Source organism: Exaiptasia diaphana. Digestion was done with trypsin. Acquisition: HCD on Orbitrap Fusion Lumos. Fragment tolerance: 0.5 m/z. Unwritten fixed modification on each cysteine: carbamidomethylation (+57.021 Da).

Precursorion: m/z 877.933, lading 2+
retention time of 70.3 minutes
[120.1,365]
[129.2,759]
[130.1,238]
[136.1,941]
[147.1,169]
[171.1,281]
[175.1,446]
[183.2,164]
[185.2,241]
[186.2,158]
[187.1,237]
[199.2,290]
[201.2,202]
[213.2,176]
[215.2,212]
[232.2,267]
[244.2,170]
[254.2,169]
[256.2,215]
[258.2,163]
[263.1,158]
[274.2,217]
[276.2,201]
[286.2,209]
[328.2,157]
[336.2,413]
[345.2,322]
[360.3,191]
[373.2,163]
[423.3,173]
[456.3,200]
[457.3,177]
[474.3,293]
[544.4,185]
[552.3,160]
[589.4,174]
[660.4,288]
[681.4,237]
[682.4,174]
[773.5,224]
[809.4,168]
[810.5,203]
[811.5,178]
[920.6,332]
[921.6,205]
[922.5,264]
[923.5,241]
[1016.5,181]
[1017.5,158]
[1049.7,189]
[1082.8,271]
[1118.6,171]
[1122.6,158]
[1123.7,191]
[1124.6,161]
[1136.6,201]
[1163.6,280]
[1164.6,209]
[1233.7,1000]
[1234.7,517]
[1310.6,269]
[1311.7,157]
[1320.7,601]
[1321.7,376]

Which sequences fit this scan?
DGYVSPSEFIADSLVR 99%

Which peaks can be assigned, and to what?
175.1  y_1 +R
274.2  y_2 +V
474.3  y_4 +SL
589.4  y_5 +D
660.4  y_6 +A
773.5  y_7 +I
920.6  y_8 +F
1049.7  y_9 +E
1136.6  y_10 +S
1233.7  y_11 +P
1320.7  y_12 +S
336.2  b_3 +DGY
256.2  y_2-H2O
1118.6  y_10-H2O
120.1  F immonium
136.1  Y immonium
921.6  y_8 iso1
1234.7  y_11 iso1
1321.7  y_12 iso1

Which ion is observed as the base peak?
Assignment for m/z 1233.7: y_11, i.e. the last 11 residues (PSEFIADSLVR), charge 1+.